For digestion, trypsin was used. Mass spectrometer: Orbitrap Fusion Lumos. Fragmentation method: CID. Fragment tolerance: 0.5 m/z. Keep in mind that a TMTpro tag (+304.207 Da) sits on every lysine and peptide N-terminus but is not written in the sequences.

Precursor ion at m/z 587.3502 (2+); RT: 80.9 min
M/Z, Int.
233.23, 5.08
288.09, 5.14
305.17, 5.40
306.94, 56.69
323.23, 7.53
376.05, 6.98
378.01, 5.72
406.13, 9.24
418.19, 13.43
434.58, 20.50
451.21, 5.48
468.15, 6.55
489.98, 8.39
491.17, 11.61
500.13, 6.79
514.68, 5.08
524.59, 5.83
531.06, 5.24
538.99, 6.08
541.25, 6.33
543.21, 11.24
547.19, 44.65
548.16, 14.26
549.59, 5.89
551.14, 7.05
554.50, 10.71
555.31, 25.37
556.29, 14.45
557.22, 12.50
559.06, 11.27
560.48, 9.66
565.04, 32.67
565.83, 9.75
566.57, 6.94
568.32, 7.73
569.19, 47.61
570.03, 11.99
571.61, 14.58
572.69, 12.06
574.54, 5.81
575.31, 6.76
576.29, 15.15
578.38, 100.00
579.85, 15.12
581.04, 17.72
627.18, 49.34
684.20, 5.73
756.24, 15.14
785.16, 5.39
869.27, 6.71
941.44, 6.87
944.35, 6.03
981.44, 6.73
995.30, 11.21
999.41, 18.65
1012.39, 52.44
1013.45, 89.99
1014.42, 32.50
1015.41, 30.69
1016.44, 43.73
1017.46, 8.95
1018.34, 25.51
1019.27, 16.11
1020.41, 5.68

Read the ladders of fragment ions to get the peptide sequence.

The precursor is at m/z 587.3502, its charge is 2+, and its neutral mass is 1172.686 Da.

The y series is read from the C-terminus and starts from water plus a proton (19.018):
y2 288.09: +269.07 = a gap consistent with L/I + R
y? 627.18: +339.09 = a stretch of undetermined residues
y? 756.24: +129.06 = E
Step from the final y ion to the whole peptide (MH+): 417.45 = L/I with the terminal +304.21

Stepping through the b ions from the N-terminus, beginning from a proton (1.007):
b1 418.19: +417.18 = L/I with the terminal +304.21
b2 547.19: +129.00 = E
b3 684.20: +137.01 = H
b? 999.41: +315.21 = a gap consistent with E + W
(MH+ - H2O) less the final b ion: 156.27 = R

Between the cleavages of b 684.20 and y 288.09, by the precursor mass: 202.41 = a gap consistent with A + M, or C + V, or D + S, or T + T
Between the cleavages of b 999.41 and y 288.09, by the precursor mass: 112.80 = L/I

That gives LEH[gap 202.41]LR; these steps do not settle the rest. L is written for L/I.

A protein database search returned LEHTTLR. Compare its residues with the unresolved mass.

202.41 Da is TT, whose residues add up to 202.095.
The peptide's calculated mass is 1172.684 Da.

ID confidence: 98%
Matched peaks:
- y2, 288.09
- b1, 418.19
- b2, 547.19
- b2 13C, 548.16
- precursor-H2O(2+), 578.38
- y5, 627.18
- b3, 684.20
- y6, 756.24
- b6-H2O, 981.44
- b6, 999.41